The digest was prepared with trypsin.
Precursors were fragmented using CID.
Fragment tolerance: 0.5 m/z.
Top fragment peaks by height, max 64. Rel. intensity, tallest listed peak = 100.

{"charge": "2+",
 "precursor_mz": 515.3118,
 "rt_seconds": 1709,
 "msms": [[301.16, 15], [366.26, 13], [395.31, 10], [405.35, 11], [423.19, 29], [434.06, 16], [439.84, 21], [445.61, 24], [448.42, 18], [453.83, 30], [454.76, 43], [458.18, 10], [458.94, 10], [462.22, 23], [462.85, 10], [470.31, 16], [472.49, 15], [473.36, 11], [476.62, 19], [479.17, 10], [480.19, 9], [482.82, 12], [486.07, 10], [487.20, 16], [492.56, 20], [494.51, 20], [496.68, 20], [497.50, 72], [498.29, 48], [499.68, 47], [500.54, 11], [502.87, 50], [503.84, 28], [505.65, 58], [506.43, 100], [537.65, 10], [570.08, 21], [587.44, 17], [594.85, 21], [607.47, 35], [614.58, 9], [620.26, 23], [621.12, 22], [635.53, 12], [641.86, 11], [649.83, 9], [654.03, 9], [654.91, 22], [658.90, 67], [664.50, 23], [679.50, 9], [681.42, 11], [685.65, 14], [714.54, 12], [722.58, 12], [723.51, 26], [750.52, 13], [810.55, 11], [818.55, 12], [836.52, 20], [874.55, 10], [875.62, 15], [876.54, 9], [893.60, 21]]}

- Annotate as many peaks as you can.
  m/z 366.26: y4
m/z 423.19: y5
m/z 635.53: y7
m/z 750.52: y8
m/z 395.31: b3
m/z 494.51: b4
m/z 607.47: b5
m/z 664.50: b6
m/z 818.55: b8
m/z 875.62: b9
m/z 506.43: parent-H2O²⁺
m/z 876.54: b9 M+1

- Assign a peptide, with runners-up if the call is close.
    IR(+10.01)DVIGPGGK(+8.01), probability 0.99

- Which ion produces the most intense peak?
  m/z 506.43 is labelled parent-H2O²⁺, which refers to the whole peptide after loss of water.

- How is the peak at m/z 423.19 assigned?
  The m/z 423.19 peak is y5, meaning the last 5 residues (GPGGK), charge 1+.

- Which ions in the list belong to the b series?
  b3, b4, b5, b6, b8 and b9.

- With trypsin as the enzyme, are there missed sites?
  No, none.